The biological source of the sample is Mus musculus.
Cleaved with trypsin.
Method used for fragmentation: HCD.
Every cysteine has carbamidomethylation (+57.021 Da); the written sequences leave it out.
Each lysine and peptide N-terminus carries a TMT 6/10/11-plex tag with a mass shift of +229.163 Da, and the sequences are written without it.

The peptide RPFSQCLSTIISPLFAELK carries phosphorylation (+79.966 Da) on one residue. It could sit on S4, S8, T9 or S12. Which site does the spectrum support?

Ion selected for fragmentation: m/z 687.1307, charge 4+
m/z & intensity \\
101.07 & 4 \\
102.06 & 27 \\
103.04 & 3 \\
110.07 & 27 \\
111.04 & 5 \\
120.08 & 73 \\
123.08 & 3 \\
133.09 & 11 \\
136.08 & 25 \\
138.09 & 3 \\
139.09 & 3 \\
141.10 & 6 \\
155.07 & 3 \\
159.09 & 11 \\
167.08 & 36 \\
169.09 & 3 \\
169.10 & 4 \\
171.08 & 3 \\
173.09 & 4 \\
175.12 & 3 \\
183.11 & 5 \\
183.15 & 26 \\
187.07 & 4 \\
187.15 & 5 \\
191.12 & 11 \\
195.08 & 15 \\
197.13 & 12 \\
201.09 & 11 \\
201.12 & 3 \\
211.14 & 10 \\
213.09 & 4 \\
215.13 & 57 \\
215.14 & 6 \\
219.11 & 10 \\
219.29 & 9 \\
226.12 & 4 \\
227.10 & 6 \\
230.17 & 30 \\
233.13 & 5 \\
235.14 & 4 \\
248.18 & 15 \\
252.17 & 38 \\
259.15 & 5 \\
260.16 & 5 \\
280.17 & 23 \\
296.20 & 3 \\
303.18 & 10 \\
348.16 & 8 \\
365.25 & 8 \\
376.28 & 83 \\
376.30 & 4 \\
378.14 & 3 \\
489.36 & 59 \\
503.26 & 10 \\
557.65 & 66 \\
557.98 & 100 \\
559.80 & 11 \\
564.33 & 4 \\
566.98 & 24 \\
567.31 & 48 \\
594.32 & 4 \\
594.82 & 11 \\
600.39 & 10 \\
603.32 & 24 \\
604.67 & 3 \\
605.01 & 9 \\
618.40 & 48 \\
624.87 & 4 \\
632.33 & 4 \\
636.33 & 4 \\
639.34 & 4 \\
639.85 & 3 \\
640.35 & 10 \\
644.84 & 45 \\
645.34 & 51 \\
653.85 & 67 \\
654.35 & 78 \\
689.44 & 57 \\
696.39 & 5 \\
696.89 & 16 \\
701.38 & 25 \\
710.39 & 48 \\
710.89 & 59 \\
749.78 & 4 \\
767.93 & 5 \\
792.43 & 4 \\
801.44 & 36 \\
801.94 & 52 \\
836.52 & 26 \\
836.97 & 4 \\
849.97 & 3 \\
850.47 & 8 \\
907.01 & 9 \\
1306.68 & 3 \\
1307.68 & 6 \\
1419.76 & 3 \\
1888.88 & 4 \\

Result: site S12, RPFSQCLSTIIS[+79.9663]PLFAELK. b9(2+) at 653.85, b10(2+) at 710.39 and b9 at 1306.68 can be matched with the modification on S12, but not with it on T9. Judged by b8(2+) at 603.32, b9(2+) at 653.85 and b10(2+) at 710.39, the fit is to S12 and not to S8. Checked against b8(2+) at 603.32, b9(2+) at 653.85 and b10(2+) at 710.39: S12 fits, no fit for S4.

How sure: very strong
What each peak is: 376.28 (y1) | 489.36 (y2) | 618.40 (y3) | 689.44 (y4) | 836.52 (y5) | 503.26 (b6(2+)) | 559.80 (b7(2+)) | 603.32 (b8(2+)) | 1306.68 (b9) | 653.85 (b9(2+)) | 1419.76 (b10) | 710.39 (b10(2+)) | 600.39 (y3-H2O) | 594.32 (b8-H2O(2+)) | 644.84 (b9-H2O(2+)) | 701.38 (b10-H2O(2+)) | 801.44 (b12-H3PO4(2+)) | 849.97 (b13-H3PO4(2+)) | 348.16 (int(FAE)) | 378.14 (int(IS[+79.9663]P)) | 101.07 (Q immonium) | 102.06 (E immonium) | 120.08 (F immonium) | 230.17 (tag ion) | 645.34 (b9-H2O(2+) iso1) | 654.35 (b9(2+) iso1) | 710.89 (b10(2+) iso1) | 801.94 (b12-H3PO4(2+) iso1)